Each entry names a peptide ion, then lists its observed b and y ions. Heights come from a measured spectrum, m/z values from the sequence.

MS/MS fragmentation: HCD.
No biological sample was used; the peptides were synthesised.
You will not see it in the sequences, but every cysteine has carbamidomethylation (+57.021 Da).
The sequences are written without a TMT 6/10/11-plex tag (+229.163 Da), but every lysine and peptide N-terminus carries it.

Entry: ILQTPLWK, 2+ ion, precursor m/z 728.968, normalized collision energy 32
343.2543 <83.0> = b1
376.2757 <48.0> = y1
386.7496 <2.0> = y4++
437.2734 <1.0> = y5++
456.3383 <51.0> = b2
562.3550 <31.0> = y2
584.3969 <57.0> = b3
675.4391 <7.0> = y3
685.4446 <63.0> = b4
772.4919 <100.0> = y4
873.5396 <32.0> = y5
895.5814 <12.0> = b6
1001.5981 <16.0> = y6
1081.6608 <6.0> = b7
1114.6823 <30.0> = y7

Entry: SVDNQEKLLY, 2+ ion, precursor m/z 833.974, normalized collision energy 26
531.2976 <40.0> = b3
630.3535 <20.0> = b7++
686.8954 <60.0> = b8++
743.4375 <100.0> = b9++
1136.6512 <40.0> = y7

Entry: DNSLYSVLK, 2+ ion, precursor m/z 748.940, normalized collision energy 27
345.1971 <53.0> = b1
376.2757 <100.0> = y1
459.2401 <20.0> = b2
489.3598 <55.0> = y2
546.2721 <28.0> = b3
588.4282 <20.0> = y3
659.3562 <65.0> = b4
675.4603 <51.0> = y4
822.4195 <38.0> = b5
838.5236 <65.0> = y5
909.4515 <21.0> = b6
951.6076 <17.0> = y6
1008.5200 <26.0> = b7
1038.6396 <12.0> = y7
1121.6040 <32.0> = b8
1152.6826 <26.0> = y8